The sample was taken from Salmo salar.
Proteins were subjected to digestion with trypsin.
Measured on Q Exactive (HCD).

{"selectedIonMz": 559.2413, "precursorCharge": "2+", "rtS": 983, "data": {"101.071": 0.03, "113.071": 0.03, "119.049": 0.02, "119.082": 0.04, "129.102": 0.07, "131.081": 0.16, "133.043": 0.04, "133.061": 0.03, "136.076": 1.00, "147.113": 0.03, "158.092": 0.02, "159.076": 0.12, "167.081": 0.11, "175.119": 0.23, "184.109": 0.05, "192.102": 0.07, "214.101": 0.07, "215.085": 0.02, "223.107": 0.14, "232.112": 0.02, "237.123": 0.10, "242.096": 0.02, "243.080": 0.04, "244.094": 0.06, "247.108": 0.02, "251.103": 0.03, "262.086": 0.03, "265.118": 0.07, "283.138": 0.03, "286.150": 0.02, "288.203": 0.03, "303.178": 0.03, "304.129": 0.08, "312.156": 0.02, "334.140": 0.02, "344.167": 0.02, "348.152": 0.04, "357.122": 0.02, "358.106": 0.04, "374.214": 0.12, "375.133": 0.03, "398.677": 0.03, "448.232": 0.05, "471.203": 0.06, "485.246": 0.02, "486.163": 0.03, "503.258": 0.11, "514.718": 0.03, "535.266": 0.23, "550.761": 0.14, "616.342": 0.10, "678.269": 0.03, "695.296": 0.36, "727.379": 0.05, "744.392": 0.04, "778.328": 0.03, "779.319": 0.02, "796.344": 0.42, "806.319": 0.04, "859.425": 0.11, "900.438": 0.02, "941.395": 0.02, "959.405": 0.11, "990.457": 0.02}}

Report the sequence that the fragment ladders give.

The precursor ion at m/z 559.2413 carries charge 2+, so its neutral mass is 1116.468 Da.

The y ladder begins at 19.018 (water plus a proton) and is read from the C-terminus:
y1 175.119: +156.101 = R
y2 288.203: +113.084 = L/I
y3 448.232: +160.029 = C(+57.02)
y4 535.266: +87.034 = S
y5 695.296: +160.030 = C(+57.02)
y6 796.344: +101.048 = T
y7 959.405: +163.061 = Y
How far from the last y ion to MH+? 158.07 = a gap that fits A + S, or G + T (order open)

The steps fix [158.07]YTC[Carbamidomethyl]SC[Carbamidomethyl]LR, where a mass stands for residues that they leave open. Any L could be I.

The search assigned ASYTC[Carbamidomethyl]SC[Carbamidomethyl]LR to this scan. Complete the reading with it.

158.07 Da is AS, whose residues add up to 158.069.
Total: 1116.469 Da calculated, 1116.468 Da from the precursor.

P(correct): 0.99
Fragment annotation: {"a2": 131.081, "imm. C(cam)": 133.043, "imm. Y": 136.076, "y1-17": 158.092, "b2": 159.076, "y1": 175.119, "internal SY-28": 223.107, "internal YT-28": 237.123, "internal YT-18": 247.108, "internal SY": 251.103, "internal TC[Carbamidomethyl]": 262.086, "internal YT": 265.118, "y2": 288.203, "b3-18": 304.129, "y5^2+": 348.152, "y6^2+": 398.677, "y3": 448.232, "y7-18^2+": 471.203, "y8-18^2+": 514.718, "y4": 535.266, "y5-17": 678.269, "y5": 695.296, "y6-18": 778.328, "y6-17": 779.319, "y6": 796.344, "y7-18": 941.395, "y7": 959.405}
Looks chimeric with: QMDQLEAQR (2+), giving y2 303.178, y3 374.214, b3 375.133, y4 503.258, y5 616.342, y7 859.425